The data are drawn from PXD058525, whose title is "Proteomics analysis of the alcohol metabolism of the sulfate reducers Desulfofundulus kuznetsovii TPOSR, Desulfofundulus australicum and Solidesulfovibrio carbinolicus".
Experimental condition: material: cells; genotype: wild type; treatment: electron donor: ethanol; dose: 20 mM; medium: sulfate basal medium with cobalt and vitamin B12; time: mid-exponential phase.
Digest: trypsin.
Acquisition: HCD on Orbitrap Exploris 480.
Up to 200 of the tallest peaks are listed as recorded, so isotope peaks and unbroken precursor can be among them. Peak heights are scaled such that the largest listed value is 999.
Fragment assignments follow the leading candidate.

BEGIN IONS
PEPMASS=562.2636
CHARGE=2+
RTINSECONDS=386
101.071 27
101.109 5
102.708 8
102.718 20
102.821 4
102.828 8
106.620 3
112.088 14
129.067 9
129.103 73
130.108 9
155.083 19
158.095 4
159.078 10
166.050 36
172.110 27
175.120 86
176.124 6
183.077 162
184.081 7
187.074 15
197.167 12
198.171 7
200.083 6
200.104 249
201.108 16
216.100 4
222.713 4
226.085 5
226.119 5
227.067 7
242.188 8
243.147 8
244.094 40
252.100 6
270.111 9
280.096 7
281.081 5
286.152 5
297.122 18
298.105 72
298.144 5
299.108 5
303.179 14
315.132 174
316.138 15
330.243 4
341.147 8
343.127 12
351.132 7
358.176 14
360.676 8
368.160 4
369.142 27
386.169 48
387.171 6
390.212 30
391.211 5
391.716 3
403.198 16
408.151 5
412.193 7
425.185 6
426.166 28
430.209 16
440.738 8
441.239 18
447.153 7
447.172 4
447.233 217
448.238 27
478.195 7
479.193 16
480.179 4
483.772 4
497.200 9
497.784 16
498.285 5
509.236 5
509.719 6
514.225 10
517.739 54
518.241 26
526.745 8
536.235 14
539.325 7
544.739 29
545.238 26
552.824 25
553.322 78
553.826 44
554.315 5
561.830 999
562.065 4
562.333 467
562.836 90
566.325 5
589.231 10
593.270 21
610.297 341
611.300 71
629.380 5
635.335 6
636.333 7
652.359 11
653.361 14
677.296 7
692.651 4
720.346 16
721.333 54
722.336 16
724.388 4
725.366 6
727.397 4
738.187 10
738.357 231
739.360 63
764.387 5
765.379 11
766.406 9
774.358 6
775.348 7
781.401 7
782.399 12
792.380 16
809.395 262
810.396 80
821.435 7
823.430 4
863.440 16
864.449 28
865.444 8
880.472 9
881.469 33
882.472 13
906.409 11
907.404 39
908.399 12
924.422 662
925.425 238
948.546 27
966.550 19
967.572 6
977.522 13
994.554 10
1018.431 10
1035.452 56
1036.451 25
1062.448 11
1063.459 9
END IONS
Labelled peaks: 175.120: y1+; 303.179: y2+; 390.212: y3+; 447.233: y4+; 610.297: y5+; 738.357: y6+; 809.395: y7+; 924.422: y8+; 526.745: y9++; 200.104: b2+; 315.132: b3+; 386.169: b4+; 514.225: b5+; 677.296: b6+; 158.095: y1-NH3+; 286.152: y2-NH3+; 430.209: y4-NH3+; 593.270: y5-NH3+; 720.346: y6-H2O+; 721.333: y6-NH3+; 360.676: y6-H2O++; 906.409: y8-H2O+; 1035.452: y9-NH3+; 517.739: y9-H2O++; 183.077: b2-NH3+; 297.122: b3-H2O+; 298.105: b3-NH3+; 368.160: b4-H2O+; 369.142: b4-NH3+; 497.200: b5-NH3+; 172.110: a2+; 358.176: a4+; 159.078: internal-DA-CO; 187.074: internal-DA; 216.100: internal-SQ; 244.094: internal-QD; 478.195: internal-DAQY; 101.071: imm(Q); 112.088: imm(R-NH3); 176.124: y1+ iso1; 184.081: b2-NH3+ iso1; 201.108: b2+ iso1; 299.108: b3-NH3+ iso1; 316.138: b3+ iso1; 387.171: b4+ iso1; 448.238: y4+ iso1; 518.241: y9-H2O++ iso1; 611.300: y5+ iso1; 722.336: y6-NH3+ iso1; 739.360: y6+ iso1; 810.396: y7+ iso1; 925.425: y8+ iso1; 1036.451: y9-NH3+ iso1
Sequence: AQDAQYGSQR
P(correct): 0.99
Mods: none | Molecular formula: C45H70N16O18 | Error: +6.4 ppm | Share of listed intensity explained: 57% | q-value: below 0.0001 | Measured neutral mass: 1122.513 Da